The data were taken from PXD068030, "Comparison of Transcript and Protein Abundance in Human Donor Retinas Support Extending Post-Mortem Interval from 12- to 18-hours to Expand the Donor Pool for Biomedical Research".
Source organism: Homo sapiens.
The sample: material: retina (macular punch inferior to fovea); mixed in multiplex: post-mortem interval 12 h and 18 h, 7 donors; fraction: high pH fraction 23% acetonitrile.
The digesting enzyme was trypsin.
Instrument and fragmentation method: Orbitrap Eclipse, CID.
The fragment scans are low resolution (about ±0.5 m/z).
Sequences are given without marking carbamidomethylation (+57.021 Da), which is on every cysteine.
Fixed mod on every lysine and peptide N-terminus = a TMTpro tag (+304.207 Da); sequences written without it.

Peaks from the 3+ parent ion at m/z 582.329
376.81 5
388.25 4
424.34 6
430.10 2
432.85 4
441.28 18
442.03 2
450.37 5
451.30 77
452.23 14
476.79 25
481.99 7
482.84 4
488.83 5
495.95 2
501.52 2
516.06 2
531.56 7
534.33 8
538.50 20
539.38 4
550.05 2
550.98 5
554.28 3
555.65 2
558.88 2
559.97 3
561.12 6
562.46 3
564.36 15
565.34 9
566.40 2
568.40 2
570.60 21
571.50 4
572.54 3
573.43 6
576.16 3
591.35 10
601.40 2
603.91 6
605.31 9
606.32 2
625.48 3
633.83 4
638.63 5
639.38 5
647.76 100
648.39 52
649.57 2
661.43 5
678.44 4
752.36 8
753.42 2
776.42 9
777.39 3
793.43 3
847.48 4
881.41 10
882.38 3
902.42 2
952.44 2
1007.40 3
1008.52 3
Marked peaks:
- 451.30: y1 +K
- 564.36: y2 +L
- 678.44: y3 +N
- 793.43: y4 +D
- 570.60: y7++ +FEA
- 605.31: b3 +TQA
- 752.36: b4 +F
- 881.41: b5 +E
- 441.28: b5++
- 952.44: b6 +A
- 476.79: b6++
- 591.35: b8++ +DN
- 647.76: b9++ +L
- 776.42: y4-NH3
- 452.23: y1 13C
- 753.42: b4 13C
- 777.39: y4-NH3 13C
- 882.38: b5 13C
Likeliest peptide: TQAFEADNLK
Reliability: 99%
Next best: none found
Modifications: only the fixed ones; Calculated monoisotopic mass: 1743.9652 Da; Share of listed intensity explained: 58%; Backbone bonds with an ion: 7 of 9; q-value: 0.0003; Neutral mass: 1743.965 Da; Order not shown by the fragments: T1-A3